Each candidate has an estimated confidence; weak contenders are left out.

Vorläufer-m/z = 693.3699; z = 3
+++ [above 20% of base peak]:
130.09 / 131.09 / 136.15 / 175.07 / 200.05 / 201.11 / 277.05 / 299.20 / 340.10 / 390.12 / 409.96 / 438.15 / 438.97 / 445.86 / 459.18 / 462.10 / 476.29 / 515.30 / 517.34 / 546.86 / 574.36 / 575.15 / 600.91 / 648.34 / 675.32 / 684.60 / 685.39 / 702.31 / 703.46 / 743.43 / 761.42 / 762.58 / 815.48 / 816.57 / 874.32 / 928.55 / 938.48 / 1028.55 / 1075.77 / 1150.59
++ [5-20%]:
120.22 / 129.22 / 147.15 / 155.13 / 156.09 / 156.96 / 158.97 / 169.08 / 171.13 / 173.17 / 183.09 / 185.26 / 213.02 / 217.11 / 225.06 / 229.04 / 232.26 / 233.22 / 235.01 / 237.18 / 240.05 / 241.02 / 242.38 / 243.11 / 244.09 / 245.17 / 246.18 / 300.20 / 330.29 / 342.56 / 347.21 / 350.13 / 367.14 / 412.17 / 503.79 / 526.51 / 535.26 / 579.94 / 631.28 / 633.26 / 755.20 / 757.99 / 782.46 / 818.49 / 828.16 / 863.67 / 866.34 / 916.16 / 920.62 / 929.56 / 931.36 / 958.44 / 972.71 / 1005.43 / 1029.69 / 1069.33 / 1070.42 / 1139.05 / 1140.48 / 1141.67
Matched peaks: 136.15 = Imm-Y | 175.07 = y1+ | 183.09 = b2-NH3+ | 200.05 = b2+ | 299.20 = b3+ | 517.34 = y4+ | 574.36 = y5+ | 631.28 = b6-NH3+ | 648.34 = b6+ | 685.39 = y6-NH3+ | 702.31 = y6+ | 703.46 = y6+ 13C | 743.43 = b7-H2O+ | 761.42 = b7+ | 815.48 = y7+ | 816.57 = y7+ 13C | 928.55 = y8+ | 929.56 = y8+ 13C | 1150.59 = b10+
Plausible peptides:
- QAVYDAIIEM[+15.9949]IIQGTLQR | 99%
PTMs: oxidation on M10
Formula: C91H152N24O29S
Calculated mass: 2077.0878 Da
Backbone bonds with an ion: 10 of 17
Measured neutral mass: 2077.088 Da

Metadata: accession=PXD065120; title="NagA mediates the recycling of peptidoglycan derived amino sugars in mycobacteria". Sample from Mycolicibacterium smegmatis. Cells grown in 7H9 to OD600 0.8, lysed by lysozyme, bead-beating and sonication; proteins run briefly on SDS-PAGE, in-gel trypsin digestion; nanoLC on Orbitrap Fusion, HCD, label-free. Sample conditions: material: whole cells; medium: Middlebrook 7H9; time: mid-exponential phase (OD600 0.8); genotype: nagA deletion mutant. Enzyme used for proteolysis: trypsin. Instrument for these spectra: Orbitrap Fusion. Fragment m/z values are accurate only to about 0.5.